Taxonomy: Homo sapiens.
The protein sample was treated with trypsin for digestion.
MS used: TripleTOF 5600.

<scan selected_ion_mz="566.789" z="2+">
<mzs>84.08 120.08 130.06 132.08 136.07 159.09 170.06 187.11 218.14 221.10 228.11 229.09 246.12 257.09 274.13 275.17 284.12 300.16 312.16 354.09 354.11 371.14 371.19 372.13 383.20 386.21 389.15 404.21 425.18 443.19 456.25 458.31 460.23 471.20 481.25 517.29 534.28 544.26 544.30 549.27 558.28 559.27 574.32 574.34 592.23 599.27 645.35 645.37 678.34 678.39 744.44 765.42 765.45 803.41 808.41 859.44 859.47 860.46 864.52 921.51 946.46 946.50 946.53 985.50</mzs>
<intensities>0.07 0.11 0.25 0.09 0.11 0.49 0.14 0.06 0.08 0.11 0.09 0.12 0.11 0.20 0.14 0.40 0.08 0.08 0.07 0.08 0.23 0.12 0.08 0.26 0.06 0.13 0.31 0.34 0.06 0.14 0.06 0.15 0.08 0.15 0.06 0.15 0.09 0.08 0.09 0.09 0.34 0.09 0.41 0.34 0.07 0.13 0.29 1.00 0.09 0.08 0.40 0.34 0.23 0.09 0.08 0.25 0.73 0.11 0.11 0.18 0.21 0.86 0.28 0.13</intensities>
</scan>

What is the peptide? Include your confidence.
WSDVAGLEGAK
ID confidence: confident, 99%
Could also be: none

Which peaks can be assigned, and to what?
immonium K-NH3: 84.08
immonium W: 159.09
a2+: 246.12
y3+: 275.17
b3-H2O+: 371.14
int(AGLE): 371.19
b3+: 389.15
y4+: 404.21
y5+: 517.29
y6+: 574.32
y7+: 645.35
y9+: 859.44
y10+: 946.50

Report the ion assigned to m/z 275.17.
m/z 275.17 is identified as y3+, representing the last 3 residues (GAK), charge 1+.

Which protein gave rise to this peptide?
Vacuolar protein sorting-associated protein 4B (VPS4B, O75351), residues 133 to 143.